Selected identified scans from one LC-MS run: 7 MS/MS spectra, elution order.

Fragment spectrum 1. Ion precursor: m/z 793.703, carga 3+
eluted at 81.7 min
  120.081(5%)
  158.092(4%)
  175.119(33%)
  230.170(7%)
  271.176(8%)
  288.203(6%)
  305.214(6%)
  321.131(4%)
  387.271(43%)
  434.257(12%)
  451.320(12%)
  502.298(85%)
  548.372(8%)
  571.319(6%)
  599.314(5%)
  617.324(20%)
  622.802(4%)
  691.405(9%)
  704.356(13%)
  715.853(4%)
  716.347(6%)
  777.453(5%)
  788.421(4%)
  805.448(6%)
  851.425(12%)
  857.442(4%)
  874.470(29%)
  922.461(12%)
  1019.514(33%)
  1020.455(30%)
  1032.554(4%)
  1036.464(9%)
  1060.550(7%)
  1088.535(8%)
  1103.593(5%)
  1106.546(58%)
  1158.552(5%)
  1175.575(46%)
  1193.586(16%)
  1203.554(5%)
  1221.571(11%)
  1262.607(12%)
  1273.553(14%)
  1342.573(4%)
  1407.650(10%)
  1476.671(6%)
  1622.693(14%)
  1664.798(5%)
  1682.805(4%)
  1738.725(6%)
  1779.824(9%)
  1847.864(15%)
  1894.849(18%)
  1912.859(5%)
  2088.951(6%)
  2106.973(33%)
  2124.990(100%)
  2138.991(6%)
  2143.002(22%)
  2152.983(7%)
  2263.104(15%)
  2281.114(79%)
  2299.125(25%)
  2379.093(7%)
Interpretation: (tmtpro)-ETRNSWDS(ph)PAFSN(deam)DVIR
Probability correct: 90%
Precursor neutral mass: 2378.087 Da; Order not shown by the fragments: T2-R3, S5-D7
Assignments: y4+ = 502.298 | b7-H2O+ = 1175.575 | y3+ = 387.271 | y9+ = 1019.514 | y1+ = 175.119 | b5-H2O+ = 874.470 | y5+ = 617.324 | b14-H3PO4+ = 1894.849 | b7+ = 1193.586 | y16-H3PO4+ = 1847.864 | y6+ = 704.356 | b8-H3PO4+ = 1262.607 | y7+ = 851.425 | b1+ = 434.257 | y8+ = 922.461 | b13-H3PO4+ = 1779.824 | b3+ = 691.405 | y2-NH3+ = 271.176 | y10-H3PO4+ = 1088.535 | b6-H2O+ = 1060.550 | precursor+ = 2379.093 | b4+ = 805.448 | y2+ = 288.203 | cleaved tag = 305.214 | y13-H3PO4+ = 1476.671 | a4+ = 777.453 | Imm-F = 120.081 | b12-H3PO4+ = 1664.798 | y5-H2O+ = 599.314 | y11-H3PO4+ = 1203.554 | b4-NH3+ = 788.421 | b10-H3PO4++ = 715.853 | y1-NH3+ = 158.092 | b8-H2O+ = 1342.573

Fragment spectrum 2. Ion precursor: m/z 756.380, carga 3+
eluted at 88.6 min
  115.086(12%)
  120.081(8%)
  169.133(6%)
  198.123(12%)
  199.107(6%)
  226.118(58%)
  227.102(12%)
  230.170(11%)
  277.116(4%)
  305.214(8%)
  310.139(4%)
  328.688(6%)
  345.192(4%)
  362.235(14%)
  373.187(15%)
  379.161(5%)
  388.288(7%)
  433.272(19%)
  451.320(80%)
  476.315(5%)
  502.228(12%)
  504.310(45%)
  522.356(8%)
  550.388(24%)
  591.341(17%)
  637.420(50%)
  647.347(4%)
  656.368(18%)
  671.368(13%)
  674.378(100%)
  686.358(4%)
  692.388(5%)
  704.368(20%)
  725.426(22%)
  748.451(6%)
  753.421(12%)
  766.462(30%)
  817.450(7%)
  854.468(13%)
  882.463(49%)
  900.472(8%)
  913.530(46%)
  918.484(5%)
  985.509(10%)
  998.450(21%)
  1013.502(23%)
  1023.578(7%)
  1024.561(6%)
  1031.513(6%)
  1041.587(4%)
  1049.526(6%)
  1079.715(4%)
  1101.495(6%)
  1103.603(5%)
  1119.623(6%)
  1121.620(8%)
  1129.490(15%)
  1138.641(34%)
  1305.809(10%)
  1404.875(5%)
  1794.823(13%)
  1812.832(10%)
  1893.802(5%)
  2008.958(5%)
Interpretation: (tmtpro)-GAC(triox)STPEMPQFESVK(tmtpro)
Probability correct: 85%
Precursor neutral mass: 2266.118 Da; Order not shown by the fragments: C3-E7
Assignments: y1+ = 451.320 | y3+ = 637.420 | y5+ = 913.530 | y7+ = 1138.641 | y4+ = 766.462 | y2+ = 550.388 | b7+ = 998.450 | b2+ = 433.272 | PQF internal = 373.187 | b8+ = 1129.490 | b1+ = 362.235 | PQFE internal = 502.228 | cleaved tag = 305.214 | Imm-F = 120.081 | y7-NH3+ = 1121.620 | y6-H2O+ = 1023.578 | y6-NH3+ = 1024.561 | y4-H2O+ = 748.451 | y6+ = 1041.587

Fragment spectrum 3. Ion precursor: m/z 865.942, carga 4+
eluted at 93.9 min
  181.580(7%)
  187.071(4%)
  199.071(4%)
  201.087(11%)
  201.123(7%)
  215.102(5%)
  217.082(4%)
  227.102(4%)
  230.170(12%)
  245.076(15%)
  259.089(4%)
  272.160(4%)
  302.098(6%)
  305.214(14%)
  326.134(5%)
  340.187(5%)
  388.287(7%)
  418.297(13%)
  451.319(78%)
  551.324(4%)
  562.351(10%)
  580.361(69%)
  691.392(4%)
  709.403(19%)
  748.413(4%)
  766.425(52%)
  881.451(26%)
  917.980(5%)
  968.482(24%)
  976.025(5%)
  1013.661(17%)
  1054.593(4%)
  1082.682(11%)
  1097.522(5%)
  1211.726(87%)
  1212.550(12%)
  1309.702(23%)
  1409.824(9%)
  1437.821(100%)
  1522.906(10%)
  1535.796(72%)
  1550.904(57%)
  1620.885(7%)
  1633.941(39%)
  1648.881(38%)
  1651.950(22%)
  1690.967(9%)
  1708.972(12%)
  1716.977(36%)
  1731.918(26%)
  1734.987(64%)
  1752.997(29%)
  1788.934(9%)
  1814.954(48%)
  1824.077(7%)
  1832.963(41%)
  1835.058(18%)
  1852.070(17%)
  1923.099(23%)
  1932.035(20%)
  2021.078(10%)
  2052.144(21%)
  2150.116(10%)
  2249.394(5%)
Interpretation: (tmtpro)-LYK(tmtpro)SEPELT(ph)TVAEVDESN(deam)GEEK(tmtpro)
Probability correct: 90%
Precursor neutral mass: 3459.739 Da; Order not shown by the fragments: Y2-K3, S4-A12
Assignments: b7-H2O+ = 1437.821 | b5-H2O+ = 1211.726 | y1+ = 451.319 | y2+ = 580.361 | b8-H2O+ = 1550.904 | y4+ = 766.425 | b10-H2O+ = 1832.963 | b10-H3PO4+ = 1752.997 | b9-H2O+ = 1731.918 | y5+ = 881.451 | y6+ = 968.482 | b12-H3PO4+ = 1923.099 | b9-H3PO4+ = 1651.950 | b13-H3PO4+ = 2052.144 | b11-H2O+ = 1932.035 | y3+ = 709.403 | b3+ = 1013.661 | b11-H3PO4+ = 1852.070 | DE internal = 245.076 | cleaved tag = 305.214 | b1+ = 418.297 | y8+ = 1212.550 | AE internal = 201.087 | b4-H2O+ = 1082.682 | b13+ = 2150.116 | b12+ = 2021.078 | y2-H2O+ = 562.351 | TV internal = 201.123 | N(deam)GE internal = 302.098 | VD internal = 215.102 | y7+ = 1097.522 | PEL internal = 340.187 | GE internal = 187.071 | EP internal = 227.102 | TVA internal = 272.160 | y4-H2O+ = 748.413 | y3-H2O+ = 691.392 | SE-H2O internal = 199.071 | SE internal = 217.082

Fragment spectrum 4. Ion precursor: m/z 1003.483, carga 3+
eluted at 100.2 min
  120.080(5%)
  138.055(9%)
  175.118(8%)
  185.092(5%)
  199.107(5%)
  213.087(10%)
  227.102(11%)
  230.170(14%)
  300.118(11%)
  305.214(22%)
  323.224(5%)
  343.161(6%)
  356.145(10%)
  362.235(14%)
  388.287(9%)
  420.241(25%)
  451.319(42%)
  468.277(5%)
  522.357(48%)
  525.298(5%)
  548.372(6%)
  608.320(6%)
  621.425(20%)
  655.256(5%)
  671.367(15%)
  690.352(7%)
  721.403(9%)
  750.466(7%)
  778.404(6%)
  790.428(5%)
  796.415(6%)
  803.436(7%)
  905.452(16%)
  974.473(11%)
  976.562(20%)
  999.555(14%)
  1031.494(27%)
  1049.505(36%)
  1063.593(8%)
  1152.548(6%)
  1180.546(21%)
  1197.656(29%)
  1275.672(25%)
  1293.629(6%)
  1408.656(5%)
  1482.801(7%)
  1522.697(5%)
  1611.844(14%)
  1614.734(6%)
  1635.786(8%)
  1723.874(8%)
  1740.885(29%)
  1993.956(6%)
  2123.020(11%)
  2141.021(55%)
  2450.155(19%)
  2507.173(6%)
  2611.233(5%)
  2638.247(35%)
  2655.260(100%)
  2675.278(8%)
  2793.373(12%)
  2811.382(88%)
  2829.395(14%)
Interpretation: (tmtpro)-N(deam)S(ph)TLSDSGMIDNLPDSPEEVAK(tmtpro)
Probability correct: 85%
Precursor neutral mass: 3007.427 Da; Order not shown by the fragments: S2-L13, P14-D15, P17-E18
Assignments: y2+ = 522.357 | y1+ = 451.319 | b8-H3PO4+ = 1049.505 | b1+ = 420.241 | y9+ = 1275.672 | cleaved tag = 305.214 | b9-H3PO4+ = 1180.546 | y3+ = 621.425 | y6+ = 976.562 | b6-H3PO4+ = 905.452 | PDS internal = 300.118 | PEE internal = 356.145 | b13-H3PO4+ = 1635.786 | y7+ = 1063.593 | y4+ = 750.466 | IDN internal = 343.161 | b10-H3PO4+ = 1293.629 | PDSPEE internal = 655.256 | b12-H3PO4+ = 1522.697 | b11-H3PO4+ = 1408.656 | b5-H3PO4+ = 790.428

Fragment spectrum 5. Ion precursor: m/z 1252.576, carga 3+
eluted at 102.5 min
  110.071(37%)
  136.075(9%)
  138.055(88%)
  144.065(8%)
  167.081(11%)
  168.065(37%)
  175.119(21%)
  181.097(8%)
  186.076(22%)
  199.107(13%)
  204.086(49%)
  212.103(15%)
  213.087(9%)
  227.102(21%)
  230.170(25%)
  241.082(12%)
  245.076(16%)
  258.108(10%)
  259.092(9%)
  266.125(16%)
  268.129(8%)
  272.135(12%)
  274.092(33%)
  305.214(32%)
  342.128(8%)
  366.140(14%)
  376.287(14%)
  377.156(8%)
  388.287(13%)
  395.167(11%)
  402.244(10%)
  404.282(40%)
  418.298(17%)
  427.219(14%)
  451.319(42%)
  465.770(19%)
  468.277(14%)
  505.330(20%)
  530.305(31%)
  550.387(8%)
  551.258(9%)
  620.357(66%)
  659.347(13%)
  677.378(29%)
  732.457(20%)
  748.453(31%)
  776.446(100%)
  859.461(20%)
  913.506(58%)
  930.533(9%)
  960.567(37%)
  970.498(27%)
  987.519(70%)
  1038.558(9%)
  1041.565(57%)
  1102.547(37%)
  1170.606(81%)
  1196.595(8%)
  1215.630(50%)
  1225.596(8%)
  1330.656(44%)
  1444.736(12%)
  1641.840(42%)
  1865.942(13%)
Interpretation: (tmtpro)-VTN(deam)GVHQEPNT(ph)GS(ph)SPGSPTLDIDQSIEQLNR
Probability correct: 90%
Precursor neutral mass: 3754.706 Da; Order not shown by the fragments: P9-S17, P18-L20, S25-I26, L29-N30
Assignments: b5+ = 776.446 | b8+ = 1170.606 | y8+ = 987.519 | b3+ = 620.357 | b6+ = 913.506 | b7+ = 1041.565 | y10+ = 1215.630 | y11+ = 1330.656 | y14+ = 1641.840 | b1+ = 404.282 | y9+ = 1102.547 | Imm-H = 110.071 | cleaved tag = 305.214 | a5+ = 748.453 | y4+ = 530.305 | b4+ = 677.378 | y8-NH3+ = 970.498 | y1+ = 175.119 | EP internal = 227.102 | b2+ = 505.330 | y7+ = 859.461 | HQ internal = 266.125 | PN internal = 212.103 | PTLD internal = 427.219 | a1+ = 376.287 | y5+ = 659.347 | PT internal = 199.107 | y2-NH3+ = 272.135 | HQE internal = 395.167 | QE internal = 258.108 | y3+ = 402.244 | PT-H2O internal = 181.097 | HQE-H2O internal = 377.156

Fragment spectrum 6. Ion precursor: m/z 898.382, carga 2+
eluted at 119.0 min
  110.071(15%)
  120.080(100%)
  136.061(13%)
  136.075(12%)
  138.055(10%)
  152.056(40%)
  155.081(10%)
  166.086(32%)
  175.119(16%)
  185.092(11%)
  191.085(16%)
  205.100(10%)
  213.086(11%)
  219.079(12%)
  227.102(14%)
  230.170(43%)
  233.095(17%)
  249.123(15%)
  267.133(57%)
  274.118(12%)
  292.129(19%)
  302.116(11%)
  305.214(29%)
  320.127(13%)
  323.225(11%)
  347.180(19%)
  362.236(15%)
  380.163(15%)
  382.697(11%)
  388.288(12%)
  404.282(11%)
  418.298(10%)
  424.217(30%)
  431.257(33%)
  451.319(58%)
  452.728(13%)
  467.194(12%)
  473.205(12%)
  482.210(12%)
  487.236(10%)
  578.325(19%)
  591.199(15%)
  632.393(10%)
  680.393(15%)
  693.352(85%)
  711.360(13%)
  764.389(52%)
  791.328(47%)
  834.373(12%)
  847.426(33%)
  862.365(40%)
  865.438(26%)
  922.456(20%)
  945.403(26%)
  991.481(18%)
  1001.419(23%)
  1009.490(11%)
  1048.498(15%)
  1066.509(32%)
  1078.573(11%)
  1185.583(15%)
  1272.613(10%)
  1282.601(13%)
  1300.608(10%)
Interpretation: (tmtpro)-GS(ph)FDATGSGFSMTF
Probability correct: 99%
Precursor neutral mass: 1794.749 Da; Order not shown by the fragments: S2-D4, T6-M12
Assignments: Imm-F = 120.080 | b4-H3PO4+ = 693.352 | y2+ = 267.133 | b5-H3PO4+ = 764.389 | b4+ = 791.328 | b5+ = 862.365 | b2-H3PO4+ = 431.257 | b9-H3PO4+ = 1066.509 | y1+ = 166.086 | cleaved tag = 305.214 | b6-H2O+ = 945.403 | b6-H3PO4+ = 865.438 | b7-H3PO4+ = 922.456 | b3-H3PO4+ = 578.325 | SGF internal = 292.129 | MT internal = 233.095 | SM-CO internal = 191.085 | y3-H2O+ = 380.163 | b1+ = 362.236 | y2-H2O+ = 249.123 | SMT internal = 320.127 | y4-H2O+ = 467.194 | SM internal = 219.079 | SGF-H2O internal = 274.118 | a5+ = 834.373 | SMT-H2O internal = 302.116 | b8-H3PO4+ = 1009.490 | MT-CO internal = 205.100 | b11-H3PO4+ = 1300.608

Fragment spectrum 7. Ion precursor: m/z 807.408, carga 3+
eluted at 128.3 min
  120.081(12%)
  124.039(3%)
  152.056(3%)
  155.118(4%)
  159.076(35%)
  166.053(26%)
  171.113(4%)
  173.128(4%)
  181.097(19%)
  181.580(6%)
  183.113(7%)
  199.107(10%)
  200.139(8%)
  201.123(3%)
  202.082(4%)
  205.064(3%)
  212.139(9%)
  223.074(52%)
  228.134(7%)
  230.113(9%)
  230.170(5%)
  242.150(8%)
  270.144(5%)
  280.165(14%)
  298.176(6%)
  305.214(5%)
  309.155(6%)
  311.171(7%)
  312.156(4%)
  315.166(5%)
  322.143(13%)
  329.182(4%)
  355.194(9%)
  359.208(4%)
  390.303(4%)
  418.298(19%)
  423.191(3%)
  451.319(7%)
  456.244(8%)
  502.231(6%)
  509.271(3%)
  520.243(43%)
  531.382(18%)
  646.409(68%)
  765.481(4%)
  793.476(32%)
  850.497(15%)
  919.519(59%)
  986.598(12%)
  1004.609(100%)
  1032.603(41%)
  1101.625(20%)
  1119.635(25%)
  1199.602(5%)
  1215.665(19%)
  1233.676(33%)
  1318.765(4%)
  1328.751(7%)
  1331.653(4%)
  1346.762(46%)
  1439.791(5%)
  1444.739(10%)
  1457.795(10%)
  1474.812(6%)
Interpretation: (tmtpro)-LLDFGS(ph)LSNLQVTQPTVGM(ox)
Probability correct: 98%
Precursor neutral mass: 2419.202 Da; Order not shown by the fragments: S6-N9, Q11-Q14
Assignments: b3+ = 646.409 | b6-H3PO4+ = 919.519 | y2+ = 223.074 | b10-H3PO4+ = 1346.762 | y5+ = 520.243 | b7-H3PO4+ = 1032.603 | y2-CH4SO+ = 159.076 | b9-H3PO4+ = 1233.676 | b4+ = 793.476 | y1+ = 166.053 | b8-H3PO4+ = 1119.635 | PT-H2O internal = 181.097 | b1+ = 418.298 | b2+ = 531.382 | b5+ = 850.497 | PTV-H2O internal = 280.165 | y3+ = 322.143 | Imm-F = 120.081 | PT internal = 199.107 | b10+ = 1444.739 | TQ internal = 230.113 | NL-CO internal = 200.139 | y5-CH4SO+ = 456.244 | LQ internal = 242.150 | QVT-H2O internal = 311.171 | NL internal = 228.134 | LS-H2O internal = 183.113 | PTV internal = 298.176 | y5-H2O+ = 502.231 | b11-H3PO4+ = 1474.812 | b8-H2O+ = 1199.602 | cleaved tag = 305.214 | LSN internal = 315.166 | QVT internal = 329.182 | LS-CO internal = 173.128 | a1+ = 390.303 | SN internal = 202.082 | a4+ = 765.481 | PT-CO internal = 171.113 | b9+ = 1331.653 | LS internal = 201.123 | y2-H2O+ = 205.064 | y4+ = 423.191

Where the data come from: Species sampled: Mus musculus. Sample conditions: material: chondrocytes; extract: phosphopeptide enriched (Fe-NTA); fraction: 08. The enzyme used for digestion was trypsin. Source instrument: Orbitrap Fusion Lumos.